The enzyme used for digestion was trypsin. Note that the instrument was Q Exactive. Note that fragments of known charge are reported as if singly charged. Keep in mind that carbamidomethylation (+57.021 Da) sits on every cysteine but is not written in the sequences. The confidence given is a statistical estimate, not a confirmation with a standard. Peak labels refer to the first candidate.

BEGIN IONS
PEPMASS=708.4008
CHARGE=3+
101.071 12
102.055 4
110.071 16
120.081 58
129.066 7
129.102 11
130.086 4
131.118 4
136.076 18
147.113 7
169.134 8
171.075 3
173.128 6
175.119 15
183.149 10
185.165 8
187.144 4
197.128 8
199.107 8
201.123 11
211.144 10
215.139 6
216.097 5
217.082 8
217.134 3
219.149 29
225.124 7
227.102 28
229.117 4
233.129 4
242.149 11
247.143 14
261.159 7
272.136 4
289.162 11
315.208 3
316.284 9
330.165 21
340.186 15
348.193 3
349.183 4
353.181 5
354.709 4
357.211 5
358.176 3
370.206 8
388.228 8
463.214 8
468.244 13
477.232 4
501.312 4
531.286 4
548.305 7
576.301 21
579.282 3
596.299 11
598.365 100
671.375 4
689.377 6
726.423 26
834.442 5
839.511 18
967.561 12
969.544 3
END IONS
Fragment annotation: 175.119 y1 +R, 289.162 y2 +N, 388.228 y3 +V, 501.312 y4 +L, 598.365 y5 +P, 726.423 y6 +Q, 839.511 y7 +L, 967.561 y8 +Q, 247.143 b2 +FV, 348.193 b3 +T, 463.214 b4 +D, 576.301 b5 +L, 689.377 b6 +I, 272.136 y2-NH3, 671.375 b6-H2O, 219.149 a2, 548.305 a5, 173.128 internal VT-CO, 183.149 internal IP-CO, 199.107 internal PE-CO, 201.123 internal VT, 211.144 internal IP, 217.082 internal TD, 227.102 internal PE, 229.117 internal DL, 242.149 internal LQ, 330.165 internal TDL, 340.186 internal IPE, 370.206 internal LQQ, 468.244 internal PELQ, 596.299 internal PELQQ, 101.071 imm Q, 102.055 imm E, 120.081 imm F
Proposed peptide: FVTDLIPELQQLQPLVNR [0.99]
Modifications: none; Elemental formula: C97H159N25O28; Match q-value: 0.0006